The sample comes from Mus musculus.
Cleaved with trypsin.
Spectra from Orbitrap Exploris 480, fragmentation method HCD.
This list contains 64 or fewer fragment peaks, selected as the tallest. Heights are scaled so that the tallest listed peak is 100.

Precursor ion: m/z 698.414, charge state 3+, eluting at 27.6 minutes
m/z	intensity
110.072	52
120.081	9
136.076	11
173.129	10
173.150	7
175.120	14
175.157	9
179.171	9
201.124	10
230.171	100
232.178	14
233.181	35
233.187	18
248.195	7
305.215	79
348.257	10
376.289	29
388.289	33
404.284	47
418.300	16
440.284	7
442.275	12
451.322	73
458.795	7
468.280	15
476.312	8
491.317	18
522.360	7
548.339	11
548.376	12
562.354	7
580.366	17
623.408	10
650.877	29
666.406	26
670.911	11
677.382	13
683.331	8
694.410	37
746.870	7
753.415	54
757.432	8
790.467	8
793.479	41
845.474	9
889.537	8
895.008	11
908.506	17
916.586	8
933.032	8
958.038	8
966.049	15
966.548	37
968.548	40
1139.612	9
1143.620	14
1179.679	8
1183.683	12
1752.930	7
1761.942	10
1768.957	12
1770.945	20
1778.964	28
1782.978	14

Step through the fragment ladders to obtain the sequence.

Precursor record: m/z 698.414 | charge 3+ | neutral mass 2092.220 Da.

Here is the y series, read from the C-terminus and starting from water plus a proton (19.018):
y1 451.322: +432.304 = K(+304.21)
y2 580.366: +129.044 = E
y3 694.410: +114.044 = N
y4 793.479: +99.069 = V
y5 908.506: +115.027 = D
Difference between MH+ and the last y ion: 1184.72 = unidentified residues

b series, reading in from the N-terminus, initial value a proton (1.007):
b1 404.284: +403.277 = V with the terminal +304.21
b2 491.317: +87.033 = S
b4 753.415: +262.098 = possibly D + F, or M + M

Joining the ladders at b 753.415 and y 908.506: 432.31 = K(+304.21)

These singly charged ions give only part of the sequence: (+304.21)-VS[262.098]K(+304.21)DVNEK(+304.21).

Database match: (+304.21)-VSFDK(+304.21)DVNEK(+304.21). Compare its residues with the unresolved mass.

- FD: calculated 262.095, observed 262.098
Total: 2092.199 Da calculated, 2092.220 Da from the precursor.

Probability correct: 0.99
Interpreted peaks: 451.322 y1 | 580.366 y2 | 694.410 y3 | 793.479 y4 | 908.506 y5 | 670.911 y6 2+ | 845.474 y9 2+ | 404.284 b1 | 491.317 b2 | 753.415 b4 | 650.877 b6 2+ | 757.432 b8 2+ | 562.354 y2-H2O | 677.382 y3-NH3 | 376.289 a1 | 120.081 immonium F | 305.215 whole tag